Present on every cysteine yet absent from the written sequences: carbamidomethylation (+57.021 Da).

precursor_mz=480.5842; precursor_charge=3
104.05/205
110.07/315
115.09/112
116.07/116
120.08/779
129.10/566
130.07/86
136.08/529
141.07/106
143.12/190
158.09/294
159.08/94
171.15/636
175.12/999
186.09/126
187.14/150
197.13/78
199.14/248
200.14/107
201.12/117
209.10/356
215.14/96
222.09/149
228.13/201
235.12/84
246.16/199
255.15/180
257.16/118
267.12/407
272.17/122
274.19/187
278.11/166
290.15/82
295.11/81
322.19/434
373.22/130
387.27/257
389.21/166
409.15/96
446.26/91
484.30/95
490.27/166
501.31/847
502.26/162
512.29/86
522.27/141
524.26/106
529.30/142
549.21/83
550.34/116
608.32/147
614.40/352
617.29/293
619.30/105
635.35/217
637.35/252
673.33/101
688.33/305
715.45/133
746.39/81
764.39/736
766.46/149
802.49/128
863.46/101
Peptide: MYNASASTLNLVR (high)
PTMs: none
Chemical formula: C61H102N18O20S
Error: +4.8 ppm
Explained intensity: 33%
Bonds covered: 9 of 12
From protein: Phospho-2-dehydro-3-deoxyheptonate aldolase (OGH68_09270, A0ABY6I3V9)
Residues: 162-174
Taxon: Streptomyces peucetius
Neutral mass: 1438.731 Da
Residues whose order the peaks leave open: M1-Y2, A4-A6
What each peak is:
104.05/205 = Imm-M
110.07/315 = ?
115.09/112 = ?
116.07/116 = ?
120.08/779 = ?
129.10/566 = ?
130.07/86 = ?
136.08/529 = Imm-Y
141.07/106 = ?
143.12/190 = ?
158.09/294 = y1-NH3
159.08/94 = ?
171.15/636 = ?
175.12/999 = y1
186.09/126 = ?
187.14/150 = ?
197.13/78 = ?
199.14/248 = ?
200.14/107 = ?
201.12/117 = ?
209.10/356 = ?
215.14/96 = ?
222.09/149 = ?
228.13/201 = ?
235.12/84 = ?
246.16/199 = ?
255.15/180 = ?
257.16/118 = y2-NH3
267.12/407 = a2
272.17/122 = ?
274.19/187 = y2
278.11/166 = ?
290.15/82 = ?
295.11/81 = b2
322.19/434 = ?
373.22/130 = ?
387.27/257 = y3
389.21/166 = ?
409.15/96 = b3
446.26/91 = ?
484.30/95 = ?
490.27/166 = ?
501.31/847 = y4
502.26/162 = ?
512.29/86 = ?
522.27/141 = ?
524.26/106 = ?
529.30/142 = ?
549.21/83 = b5-H2O
550.34/116 = ?
608.32/147 = ?
614.40/352 = y5
617.29/293 = ?
619.30/105 = ?
635.35/217 = ?
637.35/252 = ?
673.33/101 = ?
688.33/305 = ?
715.45/133 = y6
746.39/81 = ?
764.39/736 = ?
766.46/149 = ?
802.49/128 = y7
863.46/101 = ?

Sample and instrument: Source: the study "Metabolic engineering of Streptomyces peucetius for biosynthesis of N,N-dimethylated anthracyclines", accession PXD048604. The sample was prepared from Streptomyces peucetius subsp. caesius. Proteins were digested with trypsin. Recorded with HCD fragmentation (instrument: Q Exactive HF).